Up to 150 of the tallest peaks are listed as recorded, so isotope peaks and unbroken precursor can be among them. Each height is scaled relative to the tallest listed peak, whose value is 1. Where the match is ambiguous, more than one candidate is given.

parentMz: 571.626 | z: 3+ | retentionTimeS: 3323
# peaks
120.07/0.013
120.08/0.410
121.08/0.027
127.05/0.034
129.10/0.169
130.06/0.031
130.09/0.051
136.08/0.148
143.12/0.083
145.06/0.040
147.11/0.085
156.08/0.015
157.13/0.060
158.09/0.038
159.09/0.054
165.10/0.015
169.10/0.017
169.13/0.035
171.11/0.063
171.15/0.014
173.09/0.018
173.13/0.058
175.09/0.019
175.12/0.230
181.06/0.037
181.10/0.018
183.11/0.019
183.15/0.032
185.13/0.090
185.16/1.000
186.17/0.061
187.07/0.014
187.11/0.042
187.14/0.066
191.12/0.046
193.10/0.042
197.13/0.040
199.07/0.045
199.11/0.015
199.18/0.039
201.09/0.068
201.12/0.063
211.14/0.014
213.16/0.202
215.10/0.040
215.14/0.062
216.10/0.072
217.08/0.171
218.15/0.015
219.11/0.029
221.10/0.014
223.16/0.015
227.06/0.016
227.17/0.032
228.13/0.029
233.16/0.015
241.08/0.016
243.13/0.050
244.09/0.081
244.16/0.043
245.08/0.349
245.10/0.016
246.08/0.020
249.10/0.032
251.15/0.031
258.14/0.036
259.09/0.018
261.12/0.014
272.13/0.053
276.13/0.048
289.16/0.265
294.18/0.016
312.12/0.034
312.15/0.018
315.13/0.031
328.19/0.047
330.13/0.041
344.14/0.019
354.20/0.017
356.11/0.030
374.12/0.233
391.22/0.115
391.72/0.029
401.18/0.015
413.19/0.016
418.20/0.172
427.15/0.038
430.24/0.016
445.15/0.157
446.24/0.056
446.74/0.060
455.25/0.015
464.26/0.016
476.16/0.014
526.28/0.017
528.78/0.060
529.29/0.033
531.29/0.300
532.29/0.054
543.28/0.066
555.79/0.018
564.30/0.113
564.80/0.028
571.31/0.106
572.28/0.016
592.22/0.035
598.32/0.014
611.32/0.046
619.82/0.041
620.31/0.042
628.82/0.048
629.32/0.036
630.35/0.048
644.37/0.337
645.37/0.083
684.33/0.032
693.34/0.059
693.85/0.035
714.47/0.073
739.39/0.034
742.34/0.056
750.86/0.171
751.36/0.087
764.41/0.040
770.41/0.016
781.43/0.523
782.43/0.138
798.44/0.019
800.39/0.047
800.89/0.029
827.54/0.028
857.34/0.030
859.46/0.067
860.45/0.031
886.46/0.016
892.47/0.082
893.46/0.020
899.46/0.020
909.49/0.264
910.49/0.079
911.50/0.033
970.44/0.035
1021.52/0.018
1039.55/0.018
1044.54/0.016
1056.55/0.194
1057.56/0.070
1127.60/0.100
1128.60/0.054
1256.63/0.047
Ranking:
1) LVDEEAFQHLIENR - 99%
Modified residues: none
Formula: C75H117N21O25
Share of listed intensity explained: 75%
Cleavages seen: 13 of 13
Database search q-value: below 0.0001
Stretches of unproven order: none
Peak labels:
185.16,a2
781.43,y6
120.08,immonium F
245.08,int(DE)
644.37,y5
531.29,y4
289.16,y2
909.49,y7
374.12,int(DEE)
175.12,y1
213.16,b2
1056.55,y8
418.20,y3
217.08,int(DE-28)
750.86,y12^2
445.15,int(DEEA)
782.43,y6 13C
391.22,y6^2
564.30,y9^2
1127.60,y9
751.36,y12^2 13C
645.37,y5 13C
892.47,y7-17
244.09,int(EN)
910.49,y7 13C
216.10,int(EN-28)
1057.56,y8 13C
201.09,int(EA)
215.14,int(IE-28)
186.17,a2 13C
528.78,y8^2
446.74,y7-17^2
693.34,y11^2
446.24,y7-18^2
742.34,y12-17^2
532.29,y4 13C
1128.60,y9 13C
272.13,y2-17
243.13,int(IE)
276.13,int(FQ)
628.82,y10^2
328.19,b3
1256.63,y10
800.39,y13^2
191.12,int(AF-28)
187.11,int(VD-28)
620.31,y10-17^2
330.13,int(EEA)
619.82,y10-18^2
215.10,int(VD)
764.41,y6-17
199.18,int(LI-28)
158.09,y1-17
629.32,y10^2 13C
693.85,y11^2 13C
312.12,int(EEA-18)
529.29,y8^2 13C
911.50,y7 13C2
227.17,int(LI)
684.33,y11-18^2
251.15,int(HL)
356.11,int(DEE-18)
219.11,int(AF)
391.72,y6^2 13C
800.89,y13^2 13C
564.80,y9^2 13C
121.08,immonium F 13C
246.08,int(DE) 13C
344.14,int(VDE)
259.09,int(EE)
173.09,int(EA-28)
555.79,y9-17^2
526.28,int(FQHL)
227.06,int(DE-18)
241.08,int(EE-18)
455.25,y7^2
223.16,int(HL-28)
401.18,y3-17

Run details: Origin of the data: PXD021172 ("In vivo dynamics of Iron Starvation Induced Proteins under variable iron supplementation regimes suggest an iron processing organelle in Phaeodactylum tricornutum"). Source organism: Phaeodactylum tricornutum. Protease used: trypsin. Instrument used: Q Exactive Plus.